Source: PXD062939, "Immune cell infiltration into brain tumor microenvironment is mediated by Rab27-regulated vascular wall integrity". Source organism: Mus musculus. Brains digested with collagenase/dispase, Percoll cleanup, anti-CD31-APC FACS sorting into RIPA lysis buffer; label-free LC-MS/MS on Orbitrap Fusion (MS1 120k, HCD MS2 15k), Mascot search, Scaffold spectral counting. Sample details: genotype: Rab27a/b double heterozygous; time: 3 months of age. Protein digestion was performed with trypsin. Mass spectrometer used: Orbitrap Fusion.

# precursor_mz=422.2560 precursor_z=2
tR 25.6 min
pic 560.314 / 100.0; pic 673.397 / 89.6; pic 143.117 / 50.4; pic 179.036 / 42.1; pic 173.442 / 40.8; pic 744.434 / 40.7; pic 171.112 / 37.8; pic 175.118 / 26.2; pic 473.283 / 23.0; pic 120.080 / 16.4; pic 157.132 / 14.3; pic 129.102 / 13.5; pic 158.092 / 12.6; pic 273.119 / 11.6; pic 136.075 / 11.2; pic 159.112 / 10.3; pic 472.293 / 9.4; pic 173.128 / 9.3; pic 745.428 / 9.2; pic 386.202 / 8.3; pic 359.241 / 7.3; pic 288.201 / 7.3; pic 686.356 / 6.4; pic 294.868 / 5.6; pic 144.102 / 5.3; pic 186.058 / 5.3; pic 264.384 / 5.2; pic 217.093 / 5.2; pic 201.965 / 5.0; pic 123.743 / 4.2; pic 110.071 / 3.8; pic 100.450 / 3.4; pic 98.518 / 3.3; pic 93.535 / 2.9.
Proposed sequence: VAISNAIR (99%)
Modified residues: none; Chemical formula: C36H66N12O11; Mass error: +0.1 ppm; Share of listed intensity explained: 64%; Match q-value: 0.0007; Residues the ladder does not order: none
Identified fragments:
ion	m/z
a_2	143.12
y_1-NH3	158.09
b_2	171.11
y_1	175.12
internal SNA	273.12
y_2	288.20
y_3	359.24
internal AISN	386.20
y_4	473.28
y_5	560.31
y_6	673.40
y_7	744.43